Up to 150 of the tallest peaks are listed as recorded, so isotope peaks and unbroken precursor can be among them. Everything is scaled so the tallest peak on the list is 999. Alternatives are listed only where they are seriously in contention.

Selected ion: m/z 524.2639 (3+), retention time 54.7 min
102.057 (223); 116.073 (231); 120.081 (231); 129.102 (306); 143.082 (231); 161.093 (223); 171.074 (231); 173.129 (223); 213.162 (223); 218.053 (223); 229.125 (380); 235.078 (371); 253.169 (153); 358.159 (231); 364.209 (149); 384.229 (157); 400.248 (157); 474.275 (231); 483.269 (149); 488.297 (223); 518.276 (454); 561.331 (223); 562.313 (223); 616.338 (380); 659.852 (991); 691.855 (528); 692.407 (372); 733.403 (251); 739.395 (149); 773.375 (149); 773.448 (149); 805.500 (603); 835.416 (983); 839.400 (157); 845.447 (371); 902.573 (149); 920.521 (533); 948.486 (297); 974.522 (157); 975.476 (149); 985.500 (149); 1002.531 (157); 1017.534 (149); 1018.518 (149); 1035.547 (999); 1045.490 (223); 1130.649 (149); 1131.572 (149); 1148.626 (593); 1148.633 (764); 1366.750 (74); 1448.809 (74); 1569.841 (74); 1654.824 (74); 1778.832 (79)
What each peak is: imm(F) (120.081), y1-H2O (129.102), a2 (161.093), b2-H2O (171.074), y8²⁺ (518.276), y11-CH4SO²⁺ (659.852), y11²⁺ (691.855), y5 (692.407), y6 (805.500), y7 (920.521), y8-H2O (1017.534), y8-NH3 (1018.518), y8 (1035.547), y9 (1148.633)
Call: STSM[Oxidation]LDDILRFEK
Est. probability: 99%
Runners-up: none
Molecular formula: C67H111N17O24S
Precursor mass error: -0.6 ppm
Share of listed intensity explained: 42%
Cleavages seen: 6 of 12
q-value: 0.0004

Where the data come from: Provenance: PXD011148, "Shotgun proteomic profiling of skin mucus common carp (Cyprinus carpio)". Taxon: Cyprinus carpio. Conditions of this sample: material: skin mucus; treatment: Ichthyophthirius multifiliis exposure by cohabitation; time: 9 days post-exposure; group: exposed 9 days. The digestion used trypsin. MS used: TripleTOF 5600.